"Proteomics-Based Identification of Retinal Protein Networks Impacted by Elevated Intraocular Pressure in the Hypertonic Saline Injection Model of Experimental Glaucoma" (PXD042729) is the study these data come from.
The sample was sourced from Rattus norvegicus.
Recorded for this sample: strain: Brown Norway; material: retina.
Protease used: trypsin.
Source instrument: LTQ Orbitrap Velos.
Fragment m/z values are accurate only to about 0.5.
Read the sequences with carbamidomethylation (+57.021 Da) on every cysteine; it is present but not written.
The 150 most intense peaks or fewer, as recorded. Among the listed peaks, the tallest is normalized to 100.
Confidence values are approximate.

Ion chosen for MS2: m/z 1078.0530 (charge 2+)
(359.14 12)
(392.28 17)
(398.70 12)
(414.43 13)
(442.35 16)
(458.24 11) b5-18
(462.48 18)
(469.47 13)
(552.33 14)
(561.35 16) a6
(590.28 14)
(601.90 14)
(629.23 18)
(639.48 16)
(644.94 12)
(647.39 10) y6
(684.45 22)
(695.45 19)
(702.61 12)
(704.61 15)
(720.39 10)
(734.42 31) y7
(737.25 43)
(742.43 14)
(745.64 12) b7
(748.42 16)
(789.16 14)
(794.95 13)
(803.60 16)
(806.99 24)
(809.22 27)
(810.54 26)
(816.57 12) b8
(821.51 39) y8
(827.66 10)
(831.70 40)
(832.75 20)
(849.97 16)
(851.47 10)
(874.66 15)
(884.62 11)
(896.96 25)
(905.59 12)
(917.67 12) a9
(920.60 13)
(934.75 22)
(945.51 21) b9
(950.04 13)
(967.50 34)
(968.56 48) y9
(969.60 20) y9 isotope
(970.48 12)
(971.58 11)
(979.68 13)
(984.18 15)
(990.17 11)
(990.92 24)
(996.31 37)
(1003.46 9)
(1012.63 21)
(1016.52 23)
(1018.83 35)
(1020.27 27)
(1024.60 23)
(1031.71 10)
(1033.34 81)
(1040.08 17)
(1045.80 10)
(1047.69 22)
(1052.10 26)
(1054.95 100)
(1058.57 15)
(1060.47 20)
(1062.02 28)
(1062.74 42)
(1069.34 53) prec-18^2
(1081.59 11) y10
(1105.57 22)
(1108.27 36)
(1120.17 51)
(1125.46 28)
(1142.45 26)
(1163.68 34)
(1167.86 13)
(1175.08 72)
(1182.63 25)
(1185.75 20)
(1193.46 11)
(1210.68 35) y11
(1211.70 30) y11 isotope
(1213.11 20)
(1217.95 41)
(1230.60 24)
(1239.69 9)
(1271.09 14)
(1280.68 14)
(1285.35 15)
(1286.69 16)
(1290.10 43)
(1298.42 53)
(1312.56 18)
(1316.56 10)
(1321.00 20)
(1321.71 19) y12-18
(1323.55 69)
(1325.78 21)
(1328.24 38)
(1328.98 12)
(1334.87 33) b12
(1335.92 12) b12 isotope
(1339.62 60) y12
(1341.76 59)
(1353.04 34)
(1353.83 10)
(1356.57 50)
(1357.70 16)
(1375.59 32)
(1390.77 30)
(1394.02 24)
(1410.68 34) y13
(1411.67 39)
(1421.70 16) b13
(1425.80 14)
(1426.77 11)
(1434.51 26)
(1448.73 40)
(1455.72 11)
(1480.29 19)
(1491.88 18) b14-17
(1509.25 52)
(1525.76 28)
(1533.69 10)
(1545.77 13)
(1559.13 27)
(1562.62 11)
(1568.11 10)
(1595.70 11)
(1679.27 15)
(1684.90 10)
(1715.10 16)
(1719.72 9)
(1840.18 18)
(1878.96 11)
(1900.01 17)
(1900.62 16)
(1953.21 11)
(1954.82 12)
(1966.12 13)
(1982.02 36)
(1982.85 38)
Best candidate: LGFTGLRAEELFSSAVCAAR
Probability: 90%
Modified residues: only the fixed ones
Precursor mass error: +1.1 ppm
Matched intensity: 16%
Cleavages seen: 8 of 19
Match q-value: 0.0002
Stretches of unproven order: L1-R7, A15-R20